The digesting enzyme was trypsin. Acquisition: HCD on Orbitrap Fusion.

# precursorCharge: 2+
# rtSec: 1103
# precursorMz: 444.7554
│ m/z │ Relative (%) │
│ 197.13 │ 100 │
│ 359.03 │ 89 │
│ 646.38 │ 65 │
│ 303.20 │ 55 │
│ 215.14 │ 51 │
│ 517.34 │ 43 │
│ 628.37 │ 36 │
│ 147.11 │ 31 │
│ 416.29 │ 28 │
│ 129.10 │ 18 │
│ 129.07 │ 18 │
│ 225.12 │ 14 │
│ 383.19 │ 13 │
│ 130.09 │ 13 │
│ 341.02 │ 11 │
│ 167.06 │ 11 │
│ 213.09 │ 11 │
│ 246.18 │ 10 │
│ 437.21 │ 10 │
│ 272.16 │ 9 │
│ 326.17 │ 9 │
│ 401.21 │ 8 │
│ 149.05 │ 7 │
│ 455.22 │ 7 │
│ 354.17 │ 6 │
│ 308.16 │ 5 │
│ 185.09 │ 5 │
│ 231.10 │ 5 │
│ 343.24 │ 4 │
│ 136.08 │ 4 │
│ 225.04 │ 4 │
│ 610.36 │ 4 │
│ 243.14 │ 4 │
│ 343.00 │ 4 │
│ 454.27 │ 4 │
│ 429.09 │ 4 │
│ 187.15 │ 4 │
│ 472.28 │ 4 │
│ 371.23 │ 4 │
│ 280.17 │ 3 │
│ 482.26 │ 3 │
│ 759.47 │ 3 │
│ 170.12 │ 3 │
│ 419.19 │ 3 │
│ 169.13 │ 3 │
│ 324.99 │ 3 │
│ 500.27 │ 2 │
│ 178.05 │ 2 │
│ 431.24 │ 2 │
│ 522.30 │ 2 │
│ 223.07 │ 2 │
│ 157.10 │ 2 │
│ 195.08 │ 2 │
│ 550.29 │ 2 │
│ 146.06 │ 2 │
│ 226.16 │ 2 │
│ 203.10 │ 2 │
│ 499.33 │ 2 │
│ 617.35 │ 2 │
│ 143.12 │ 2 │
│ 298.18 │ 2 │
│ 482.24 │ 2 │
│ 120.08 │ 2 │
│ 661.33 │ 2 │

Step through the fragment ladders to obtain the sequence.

Converting the precursor at m/z 444.7554 (2+) to neutral mass gives 887.496 Da.

The y series goes from the C-terminus, and its starting value is water plus a proton (19.018):
y1 147.11: +128.09 = K
y2 246.18: +99.07 = V
y3 303.20: +57.02 = G
y4 416.29: +113.09 = L/I
y5 517.34: +101.05 = T
y6 646.38: +129.04 = E
y7 759.47: +113.09 = L/I
Taking the last y ion from MH+ leaves 129.03 = E

Peptide: EIETLGVK | calculated mass: 887.496 Da. Caveat: nothing in these steps tells L from I.

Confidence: 99%
Ion assignments:
  646.38 y6
  303.20 y3
  215.14 a2
  517.34 y5
  628.37 y6-H2O
  147.11 y1
  416.29 y4
  129.10 y1-H2O
  225.12 b2-H2O
  130.09 y1-NH3
  213.09 int. ET-H2O
  246.18 y2
  272.16 int. TLG
  401.21 int. ETLG
  455.22 b4-H2O
  354.17 b3-H2O
  231.10 int. ET
  243.14 b2
  371.23 y7-H2O++
  759.47 y7
  157.10 int. GV
  203.10 int. ET-CO
  499.33 y5-H2O